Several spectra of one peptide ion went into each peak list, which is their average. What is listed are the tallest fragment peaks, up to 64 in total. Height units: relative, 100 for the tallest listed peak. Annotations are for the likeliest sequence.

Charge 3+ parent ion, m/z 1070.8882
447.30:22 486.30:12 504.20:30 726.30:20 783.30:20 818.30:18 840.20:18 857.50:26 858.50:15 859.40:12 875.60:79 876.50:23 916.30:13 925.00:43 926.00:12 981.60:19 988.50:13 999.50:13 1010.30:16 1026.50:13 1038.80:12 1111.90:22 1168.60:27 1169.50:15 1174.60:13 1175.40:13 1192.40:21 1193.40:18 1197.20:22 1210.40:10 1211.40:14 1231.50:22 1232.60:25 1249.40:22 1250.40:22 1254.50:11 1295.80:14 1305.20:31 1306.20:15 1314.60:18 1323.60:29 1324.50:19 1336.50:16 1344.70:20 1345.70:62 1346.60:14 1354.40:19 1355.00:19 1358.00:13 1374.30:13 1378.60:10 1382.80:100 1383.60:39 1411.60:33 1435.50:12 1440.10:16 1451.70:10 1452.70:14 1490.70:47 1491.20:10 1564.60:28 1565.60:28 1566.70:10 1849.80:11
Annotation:
447.30 → y5
504.20 → y6 +G
818.30 → y9 +NTV
988.50 → y11 +LG
1249.40 → y14 +GGF
1210.40 → b12
1323.60 → b13 +I
1451.70 → b15 +GA
1564.60 → b16 +I
840.20 → b18 2+ +GG
925.00 → b20 2+ +AV
981.60 → b21 2+ +L
1010.30 → b22 2+ +G
1038.80 → b23 2+ +G
1111.90 → b24 2+ +F
1168.60 → b25 2+ +L
1197.20 → b26 2+ +G
1254.50 → b27 2+ +N
1354.40 → b29 2+ +TV
1382.80 → b30 2+ +G
1411.60 → b31 2+ +G
1440.10 → b32 2+ +G
1490.70 → b33 2+ +T
1174.60 → y13-H2O
1231.50 → y14-H2O
1232.60 → y14-NH3
1344.70 → y15-H2O
875.60 → b19 2+ or y10
916.30 → y21 2+ or b20-H2O 2+
1192.40 → y13 or b12-H2O
1345.70 → b29-H2O 2+ or y15-NH3
1324.50 → b13 M+1
1565.60 → b16 M+1
Putative peptide: PVQIQGGDDSNVIGAIGGAVLGGFLGNTVGGGTGR (very likely)
Formula: C137H224N42O47; Matched intensity: 64%; Bond coverage: 18 of 34; Source protein: Outer membrane lipoprotein SlyB (slyB, P0A905); Position in protein: 50-84

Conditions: The analysed material came from Escherichia coli. Peptides were fragmented with CID. Fragment m/z values are accurate only to about 0.5.